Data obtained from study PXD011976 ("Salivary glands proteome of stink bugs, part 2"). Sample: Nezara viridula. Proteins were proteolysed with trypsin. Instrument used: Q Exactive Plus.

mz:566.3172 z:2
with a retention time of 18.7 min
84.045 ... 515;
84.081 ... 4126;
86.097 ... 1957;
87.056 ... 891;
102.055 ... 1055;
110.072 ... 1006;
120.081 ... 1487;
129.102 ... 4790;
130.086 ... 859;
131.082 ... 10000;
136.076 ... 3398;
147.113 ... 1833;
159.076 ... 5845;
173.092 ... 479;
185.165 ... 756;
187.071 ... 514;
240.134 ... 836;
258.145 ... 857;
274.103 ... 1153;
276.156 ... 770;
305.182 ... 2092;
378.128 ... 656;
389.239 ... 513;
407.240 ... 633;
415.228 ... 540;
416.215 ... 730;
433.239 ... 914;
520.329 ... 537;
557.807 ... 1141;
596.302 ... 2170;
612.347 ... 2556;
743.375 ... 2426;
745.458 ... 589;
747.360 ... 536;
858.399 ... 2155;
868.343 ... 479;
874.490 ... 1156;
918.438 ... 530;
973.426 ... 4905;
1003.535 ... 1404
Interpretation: KEIDEKIEK (prob. 0.99)
Chemical formula: C49H86N12O18; Backbone bonds with an ion: 5 of 8; Species: Nezara viridula; Precursor neutral mass: 1130.620 Da; Residues the ladder does not order: I3-K6
Peaks accounted for: imm. E-H2O = 84.045 | imm. K-NH3 = 84.081 | imm. L/I = 86.097 | imm. E = 102.055 | y1-H2O = 129.102 | y1-NH3 = 130.086 | y1 = 147.113 | b2-H2O = 240.134 | b2 = 258.145 | y2 = 276.156 | y3 = 389.239 | precursor-NH3²⁺ = 557.807 | y7 = 874.490 | y8 = 1003.535
Likely co-fragmented peptide: SADDFYQGTK (2+), giving b2 = 159.076 | b3 = 274.103 | y3 = 305.182 | y4 = 433.239 | y5 = 596.302 | y6 = 743.375 | y7 = 858.399 | y8 = 973.426